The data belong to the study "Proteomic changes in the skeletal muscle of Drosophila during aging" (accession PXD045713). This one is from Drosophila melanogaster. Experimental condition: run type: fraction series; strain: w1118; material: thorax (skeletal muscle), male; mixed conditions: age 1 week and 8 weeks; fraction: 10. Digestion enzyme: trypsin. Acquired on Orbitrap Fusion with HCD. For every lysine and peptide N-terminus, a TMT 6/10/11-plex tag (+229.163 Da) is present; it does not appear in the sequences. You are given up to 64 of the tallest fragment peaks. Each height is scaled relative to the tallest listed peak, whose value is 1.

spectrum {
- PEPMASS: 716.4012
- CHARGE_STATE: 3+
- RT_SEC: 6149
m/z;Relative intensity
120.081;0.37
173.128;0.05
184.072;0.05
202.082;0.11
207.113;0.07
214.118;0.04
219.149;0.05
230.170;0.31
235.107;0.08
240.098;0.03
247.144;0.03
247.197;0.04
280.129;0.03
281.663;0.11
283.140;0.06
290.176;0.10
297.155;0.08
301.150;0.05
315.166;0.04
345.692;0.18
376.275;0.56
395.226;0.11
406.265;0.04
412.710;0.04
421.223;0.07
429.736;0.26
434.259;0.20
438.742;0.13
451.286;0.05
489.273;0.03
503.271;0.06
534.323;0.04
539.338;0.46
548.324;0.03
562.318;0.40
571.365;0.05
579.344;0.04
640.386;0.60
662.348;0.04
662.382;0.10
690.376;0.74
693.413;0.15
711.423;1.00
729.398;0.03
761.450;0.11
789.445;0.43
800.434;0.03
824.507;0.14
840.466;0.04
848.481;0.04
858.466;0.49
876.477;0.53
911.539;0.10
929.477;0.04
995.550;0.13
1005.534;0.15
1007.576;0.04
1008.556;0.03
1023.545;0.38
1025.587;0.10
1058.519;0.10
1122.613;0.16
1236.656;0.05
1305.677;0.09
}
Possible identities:
* GFQQVSFVNSIATYK 99%
Mods: only the fixed ones; Chemical formula: C94[13C]8H157N21[15N]2O27; Theoretical neutral mass: 2146.1828 Da; Mass error: -0.5 ppm; Matched intensity: 83%; Backbone bonds with an ion: 13 of 14; Source protein: DNA topoisomerase 2 (Top2, P15348); Observed mass: 2146.182 Da; Residues whose order the peaks leave open: G1-F2
Peak assignments: 376.28: y1+, 539.34: y2+, 640.39: y3+, 711.42: y4+, 824.51: y5+, 911.54: y6+, 1025.59: y7+, 434.26: b2+, 562.32: b3+, 690.38: b4+, 789.45: b5+, 876.48: b6+, 1023.55: b7+, 1122.61: b8+, 1236.66: b9+, 693.41: y4-H2O+, 1007.58: y7-H2O+, 1008.56: y7-NH3+, 858.47: b6-H2O+, 1005.53: b7-H2O+, 1305.68: b10-H2O+, 406.27: a2+, 534.32: a3+, 662.38: a4+, 761.45: a5+, 848.48: a6+, 995.55: a7+, 184.07: int NS-H2O, 202.08: int NS, 207.11: int SF-CO, 214.12: int VN, 219.15: int FV-CO, 235.11: int SF, 247.14: int FV, 283.14: int VNS-H2O, 297.16: int QVS-H2O, 301.15: int VNS, 315.17: int QVS, 120.08: Imm-F, 230.17: whole tag